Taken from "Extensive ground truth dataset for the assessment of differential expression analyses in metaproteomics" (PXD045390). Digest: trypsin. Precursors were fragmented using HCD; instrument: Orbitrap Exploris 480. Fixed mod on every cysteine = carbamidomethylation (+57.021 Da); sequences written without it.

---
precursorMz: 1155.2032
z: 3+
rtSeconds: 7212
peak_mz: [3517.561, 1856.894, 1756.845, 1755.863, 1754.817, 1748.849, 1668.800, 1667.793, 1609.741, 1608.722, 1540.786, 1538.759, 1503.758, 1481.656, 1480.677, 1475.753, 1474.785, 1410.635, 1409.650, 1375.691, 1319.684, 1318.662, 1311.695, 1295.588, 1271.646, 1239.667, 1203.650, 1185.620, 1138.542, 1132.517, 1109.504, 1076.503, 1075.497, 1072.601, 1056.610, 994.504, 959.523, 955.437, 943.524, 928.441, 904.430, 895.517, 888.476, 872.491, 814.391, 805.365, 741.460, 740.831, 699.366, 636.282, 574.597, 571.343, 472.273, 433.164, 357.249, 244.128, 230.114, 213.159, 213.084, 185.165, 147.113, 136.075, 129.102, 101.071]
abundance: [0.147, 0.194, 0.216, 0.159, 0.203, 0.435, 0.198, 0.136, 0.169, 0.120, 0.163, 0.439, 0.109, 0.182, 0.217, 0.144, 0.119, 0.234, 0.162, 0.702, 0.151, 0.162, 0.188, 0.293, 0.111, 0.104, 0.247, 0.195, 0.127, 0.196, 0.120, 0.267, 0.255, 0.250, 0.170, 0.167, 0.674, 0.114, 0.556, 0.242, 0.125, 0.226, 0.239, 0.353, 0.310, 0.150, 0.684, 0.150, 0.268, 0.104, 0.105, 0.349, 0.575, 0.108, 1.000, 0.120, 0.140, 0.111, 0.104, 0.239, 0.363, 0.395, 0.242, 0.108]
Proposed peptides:
  VLDKNEDNFGYNAQTSEYGDM[+15.9949]IAMGIVDPLK	80%
  VLDKNEDNFGYNAQTSEYGDMIAM[+15.9949]GIVDPLK	15%
The fragments leave the site open.
Neutral mass: 3462.588 Da
Peak assignments under the best match:
mz,ion
357.249,y3
1375.691,y13
741.460,y7
472.273,y4
943.524,y9
1538.759,y14
136.075,Imm-Y
147.113,y1
872.491,y8
571.343,y5
814.391,b7
1295.588,b11
699.366,b6
1076.503,y20-NH3 2+
1075.497,b9
1203.650,y11
129.102,y1-H2O
928.441,b8
185.165,a2
1480.677,b13
1754.817,y16
1668.800,y15 M+1
1132.517,b10
1185.620,y11-H2O
1311.695,y13-CH4SO
1056.610,y10
1318.662,y12
1409.650,b12
740.831,b13 2+
230.114,QT internal
1667.793,y15
244.128,DK internal
1608.722,b14
213.159,b2
101.071,Imm-Q
213.084,DP internal